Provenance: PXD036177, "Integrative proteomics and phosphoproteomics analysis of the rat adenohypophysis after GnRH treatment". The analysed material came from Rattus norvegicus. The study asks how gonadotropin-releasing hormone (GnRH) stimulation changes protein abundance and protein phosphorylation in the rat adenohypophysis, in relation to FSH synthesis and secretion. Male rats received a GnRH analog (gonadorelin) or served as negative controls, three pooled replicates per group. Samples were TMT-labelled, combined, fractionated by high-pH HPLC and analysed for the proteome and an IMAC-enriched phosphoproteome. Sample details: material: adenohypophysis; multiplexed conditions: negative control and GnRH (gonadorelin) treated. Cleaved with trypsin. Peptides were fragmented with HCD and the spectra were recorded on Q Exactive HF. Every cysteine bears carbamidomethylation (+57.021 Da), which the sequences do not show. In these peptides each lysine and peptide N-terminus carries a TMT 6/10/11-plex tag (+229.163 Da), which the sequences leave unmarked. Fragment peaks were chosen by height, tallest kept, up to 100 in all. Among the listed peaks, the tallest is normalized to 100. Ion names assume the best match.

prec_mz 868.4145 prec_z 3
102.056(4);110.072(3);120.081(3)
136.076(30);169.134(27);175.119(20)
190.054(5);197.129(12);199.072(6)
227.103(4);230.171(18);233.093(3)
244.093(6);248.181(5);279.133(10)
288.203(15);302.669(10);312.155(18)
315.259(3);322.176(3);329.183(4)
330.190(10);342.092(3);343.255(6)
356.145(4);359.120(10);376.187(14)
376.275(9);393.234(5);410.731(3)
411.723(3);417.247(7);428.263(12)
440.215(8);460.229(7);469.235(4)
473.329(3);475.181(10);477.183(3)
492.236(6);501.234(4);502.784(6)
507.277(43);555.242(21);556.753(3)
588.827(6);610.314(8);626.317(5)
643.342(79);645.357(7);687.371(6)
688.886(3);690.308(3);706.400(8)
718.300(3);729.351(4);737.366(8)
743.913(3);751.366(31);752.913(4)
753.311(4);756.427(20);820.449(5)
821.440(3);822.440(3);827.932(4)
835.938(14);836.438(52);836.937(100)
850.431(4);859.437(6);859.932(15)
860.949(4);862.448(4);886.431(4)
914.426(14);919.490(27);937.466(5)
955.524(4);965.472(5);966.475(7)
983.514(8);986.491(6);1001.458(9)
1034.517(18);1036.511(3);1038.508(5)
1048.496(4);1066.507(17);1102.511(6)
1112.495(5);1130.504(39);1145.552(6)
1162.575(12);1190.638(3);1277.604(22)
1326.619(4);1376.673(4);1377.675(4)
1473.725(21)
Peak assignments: y1 +R 175.12 | y2 +L 288.20 | y3 +E 417.25 | y5 +PE 643.34 | y5++ 322.18 | y6 +L 756.43 | y7 +Y 919.49 | y8 +D 1034.52 | y9 +Q 1162.58 | y10 +D 1277.60 | y11 +V 1376.67 | y12 +P 1473.73 | y12++ 737.37 | b1 +Y 393.23 | b2 +N 507.28 | b4 +PM(ox) 751.37 | b5 +Y 914.43 | b6 +S 1001.46 | b7 +E 1130.50 | b9 +PV 1326.62 | y5-NH3 626.32 | y9-NH3 1145.55 | b4-CH4SO 687.37 | b5-CH4SO 850.43 | b6-CH4SO 937.47 | b7-CH4SO 1066.51 | b7-H2O 1112.50 | a5 886.43 | a7 1102.51 | internal PV-CO 169.13 | internal PV 197.13 | internal EP 227.10 | internal DQ 244.09 | internal PVD 312.16 | internal PEE 356.15 | internal DQD 359.12 | internal PVDQ 440.22 | internal PVDQD 555.24 | internal PVDQDY 718.30 | E immonium 102.06 | Y immonium 136.08 | whole tag 230.17 | y11 13C 1377.68
Ranking:
  YNPM(ox)YSEPVDQDYLPEELR	very high
Molecular formula: C113[13C]4H172N25[15N]O39S; Theoretical neutral mass: 2602.2100 Da; Mass error: +4.5 ppm; Matched intensity: 58%; Cleavages seen: 16 of 18; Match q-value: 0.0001; Source protein: ATPase WRNIP1 (Wrnip1, Q8CG07); Residues: 632-650; Organism: Rattus norvegicus; Precursor neutral mass: 2602.222 Da